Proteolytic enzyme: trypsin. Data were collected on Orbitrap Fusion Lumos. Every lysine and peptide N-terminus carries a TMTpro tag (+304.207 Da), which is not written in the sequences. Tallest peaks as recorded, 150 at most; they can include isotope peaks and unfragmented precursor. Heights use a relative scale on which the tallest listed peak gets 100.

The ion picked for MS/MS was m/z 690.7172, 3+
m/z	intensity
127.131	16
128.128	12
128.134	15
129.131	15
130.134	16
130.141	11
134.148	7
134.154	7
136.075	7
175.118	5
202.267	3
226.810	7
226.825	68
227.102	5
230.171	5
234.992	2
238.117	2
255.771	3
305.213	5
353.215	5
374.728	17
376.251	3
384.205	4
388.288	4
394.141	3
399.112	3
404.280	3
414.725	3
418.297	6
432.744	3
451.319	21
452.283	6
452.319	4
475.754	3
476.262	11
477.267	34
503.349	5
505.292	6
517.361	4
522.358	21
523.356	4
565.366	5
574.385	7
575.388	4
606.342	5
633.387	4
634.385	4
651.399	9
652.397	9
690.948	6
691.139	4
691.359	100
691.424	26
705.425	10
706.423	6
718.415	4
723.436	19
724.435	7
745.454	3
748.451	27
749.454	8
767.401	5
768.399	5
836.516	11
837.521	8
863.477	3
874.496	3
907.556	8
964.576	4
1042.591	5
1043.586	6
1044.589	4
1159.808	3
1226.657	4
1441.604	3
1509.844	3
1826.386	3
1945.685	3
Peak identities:
127.131: tag reporter
128.128: tag reporter
128.134: tag reporter
129.131: tag reporter
130.134: tag reporter
130.141: tag reporter
134.148: tag reporter
134.154: tag reporter
305.213: whole tag
374.728: y4^2
451.319: y1
452.283: b1
452.319: y1+i
522.358: y2
523.356: y2+i
565.366: b2
633.387: y3-H2O
634.385: b3-H2O
651.399: y3
652.397: b3
705.425: b4-H2O
706.423: b4-H2O+i
723.436: b4
724.435: b4+i
748.451: y4
749.454: y4+i
836.516: b5
837.521: b5+i
863.477: y5
907.556: b6
964.576: b7
ID: FLSALAGENDPEAK, 0.99
Mods: only the fixed ones
Calculated monoisotopic mass: 2069.1290 Da
Cleavages seen: 12 of 13
Residues the ladder does not order: E8-N9